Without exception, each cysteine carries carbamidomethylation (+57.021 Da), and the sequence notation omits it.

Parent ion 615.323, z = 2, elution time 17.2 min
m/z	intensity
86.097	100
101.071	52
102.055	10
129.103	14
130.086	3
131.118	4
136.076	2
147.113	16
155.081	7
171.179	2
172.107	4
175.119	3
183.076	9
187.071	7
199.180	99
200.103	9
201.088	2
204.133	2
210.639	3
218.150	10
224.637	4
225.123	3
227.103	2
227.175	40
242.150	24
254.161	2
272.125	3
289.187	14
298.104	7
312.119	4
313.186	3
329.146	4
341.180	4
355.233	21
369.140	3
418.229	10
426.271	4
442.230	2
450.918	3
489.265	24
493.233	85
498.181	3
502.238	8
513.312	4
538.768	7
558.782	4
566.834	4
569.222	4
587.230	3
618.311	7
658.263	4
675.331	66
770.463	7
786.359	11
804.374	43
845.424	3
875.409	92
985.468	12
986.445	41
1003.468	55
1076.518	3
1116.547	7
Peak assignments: 86.097 (imm L/I) | 101.071 (imm Q) | 102.055 (imm E) | 129.103 (y1-H2O) | 130.086 (y1-NH3) | 147.113 (y1) | 172.107 (int(QA-CO)) | 183.076 (int(AE-H2O)) | 187.071 (int(EG)) | 199.180 (a2) | 200.103 (int(QA)) | 201.088 (int(AE)) | 218.150 (y2) | 227.175 (b2) | 242.150 (int(LQ)) | 272.125 (int(AEA)) | 289.187 (y3) | 313.186 (int(LQA)) | 329.146 (int(QAE)) | 355.233 (b3) | 418.229 (y4) | 426.271 (b4) | 442.230 (int(LQAE)) | 489.265 (y5) | 493.233 (y10-H2O 2+) | 502.238 (y10 2+) | 558.782 (y11 2+) | 618.311 (y6) | 675.331 (y7) | 786.359 (y8-H2O) | 804.374 (y8) | 875.409 (y9) | 986.445 (y10-NH3) | 1003.468 (y10) | 1116.547 (y11)
Best hit: ILQAEGEAEAAK 99%
PTMs: none
Formula: C52H88N14O20
Intensity explained: 89%
Bonds covered: 11 of 11
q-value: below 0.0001
Protein match: Prohibitin (NEZAVI_LOCUS15161, A0A9P0HR37)
Residues: 225-236
Observed mass: 1228.631 Da

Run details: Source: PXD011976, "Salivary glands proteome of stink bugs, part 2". Organism(s): Nezara viridula. Experimental condition: material: salivary glands; sex and stage: mature female; extract: soluble protein extract, trypsin digest. Digested with trypsin. Acquisition was done on Q Exactive Plus.